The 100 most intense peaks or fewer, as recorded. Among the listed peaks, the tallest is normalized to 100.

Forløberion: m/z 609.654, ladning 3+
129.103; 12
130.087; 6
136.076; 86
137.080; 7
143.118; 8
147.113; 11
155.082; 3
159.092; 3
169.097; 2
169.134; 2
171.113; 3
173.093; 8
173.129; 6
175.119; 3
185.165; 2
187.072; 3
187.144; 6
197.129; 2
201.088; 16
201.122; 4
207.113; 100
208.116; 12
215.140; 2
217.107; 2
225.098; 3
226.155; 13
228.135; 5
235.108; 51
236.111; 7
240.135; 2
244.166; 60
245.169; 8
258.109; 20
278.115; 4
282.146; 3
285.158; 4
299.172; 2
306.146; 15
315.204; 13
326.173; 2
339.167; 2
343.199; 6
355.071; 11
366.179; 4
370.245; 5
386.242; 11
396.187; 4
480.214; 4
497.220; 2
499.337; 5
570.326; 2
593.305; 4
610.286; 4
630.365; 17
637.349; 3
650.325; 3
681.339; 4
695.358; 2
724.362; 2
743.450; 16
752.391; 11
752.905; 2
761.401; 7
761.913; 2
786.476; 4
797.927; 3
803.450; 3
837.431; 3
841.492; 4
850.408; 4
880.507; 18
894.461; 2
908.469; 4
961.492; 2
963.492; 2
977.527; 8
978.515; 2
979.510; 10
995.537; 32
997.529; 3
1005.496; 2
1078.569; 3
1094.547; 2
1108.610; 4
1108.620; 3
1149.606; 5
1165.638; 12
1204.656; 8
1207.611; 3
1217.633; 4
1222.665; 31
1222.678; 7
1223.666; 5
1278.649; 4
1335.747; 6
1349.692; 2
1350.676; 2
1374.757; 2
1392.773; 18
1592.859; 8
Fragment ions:
mz,ion
147.113,y1 +K
244.166,y2 +P
315.204,y3 +A
386.242,y4 +A
630.365,y6 +MI
743.450,y7 +I
880.507,y8 +H
995.537,y9 +N[Deamidated]
1108.620,y10 +L
1165.638,y11 +G
1222.665,y12 +G
1335.747,y13 +L
1392.773,y14 +G
1592.859,y16 +AE
235.108,b2 +AY
306.146,b3 +A
129.103,y1-H2O
130.087,y1-NH3
226.155,y2-H2O
978.515,y9-NH3
207.113,a2
143.118,int(GL-CO)
169.097,int(AP)
171.113,int(GL)
173.093,int(AE-CO)
187.072,int(EG)
201.088,int(AE)
228.135,int(GLG)
240.135,int(AAP)
258.109,int(AEG)
285.158,int(GLGG)
366.179,int(LN[Deamidated]H)
497.220,int(N[Deamidated]HIM)
136.076,imm(Y)
137.080,imm(Y) 13C
208.116,a2 13C
236.111,b2 13C
245.169,y2 13C
1223.666,y12 13C
Likeliest peptide: AYAEGLGGLN[Deamidated]HIMIAAPK - near certain, 99%
Modifications: deamidation on N10 | Formula: C82H131N21O24S | Theoretical neutral mass: 1825.9397 Da | Explained intensity: 74% | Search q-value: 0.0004 | Species: Sordaria macrospora | Measured neutral mass: 1825.940 Da | Order not shown by the fragments: A1-Y2, M13-I14

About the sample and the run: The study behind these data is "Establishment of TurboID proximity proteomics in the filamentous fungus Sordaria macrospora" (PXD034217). Organism: Sordaria macrospora. Recorded for this sample: material: mycelium; medium: Sordaria Westergaard's medium with 50 nM biotin and 40 mg/L arginine; time: 4 days growth; treatment: biotin boost 10 µM, 30 min; extract: biotin affinity purification (Strep-Tactin). Enzymatic digestion was performed using trypsin. Note that the instrument was Q Exactive HF. These are deconvoluted peaks, so an ion of higher charge, the precursor included, can appear at its 1+ m/z.